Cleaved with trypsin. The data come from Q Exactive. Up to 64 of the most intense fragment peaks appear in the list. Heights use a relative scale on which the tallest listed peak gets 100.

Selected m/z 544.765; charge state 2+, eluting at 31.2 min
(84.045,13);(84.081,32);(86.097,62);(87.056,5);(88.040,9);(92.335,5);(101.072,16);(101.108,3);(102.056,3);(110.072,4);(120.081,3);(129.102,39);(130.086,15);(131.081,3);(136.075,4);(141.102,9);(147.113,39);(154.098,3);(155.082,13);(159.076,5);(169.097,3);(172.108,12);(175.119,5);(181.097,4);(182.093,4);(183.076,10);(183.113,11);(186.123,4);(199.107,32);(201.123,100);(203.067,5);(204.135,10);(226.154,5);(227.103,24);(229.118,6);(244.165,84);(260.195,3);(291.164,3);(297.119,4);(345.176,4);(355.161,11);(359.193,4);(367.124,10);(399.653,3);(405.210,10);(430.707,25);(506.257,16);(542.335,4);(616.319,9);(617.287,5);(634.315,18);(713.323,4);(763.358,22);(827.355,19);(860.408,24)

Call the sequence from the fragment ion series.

The neutral mass is 1087.515 Da for the 2+ precursor at m/z 544.765.

We read the y series from the C-terminus, starting from water plus a proton (19.018):
y1 147.113: +128.095 = K
y2 204.135: +57.022 = G
y3 291.164: +87.029 = S
y4 405.210: +114.046 = N
y5 506.257: +101.047 = T
y6 634.315: +128.058 = Q
y7 763.358: +129.043 = E
y8 860.408: +97.050 = P
From the final y ion to the full peptide (MH+): 228.11 = a gap, perhaps D + L/I, or E + V

So far the sequence reads [gap 228.11]PEQTNSGK, with masses in place of the unread parts.

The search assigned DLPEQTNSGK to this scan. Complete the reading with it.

228.11: DL, 228.111 by calculation
Calculated mass 1087.515 Da; observed 1087.515 Da.

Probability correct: 0.99
Peaks accounted for:
- imm(E-H2O), 84.045
- imm(K-NH3), 84.081
- imm(L/I), 86.097
- imm(N), 87.056
- a1, 88.040
- imm(Q), 101.072
- imm(K), 101.108
- imm(E), 102.056
- y1-H2O, 129.102
- y1-NH3, 130.086
- y1, 147.113
- y2-H2O, 186.123
- internal PE-CO, 199.107
- a2, 201.123
- y2, 204.135
- internal PE, 227.103
- b2, 229.118
- y3, 291.164
- internal PEQ, 355.161
- y4, 405.210
- y8 2+, 430.707
- y5, 506.257
- y6-NH3, 617.287
- y6, 634.315
- y7, 763.358
- y8, 860.408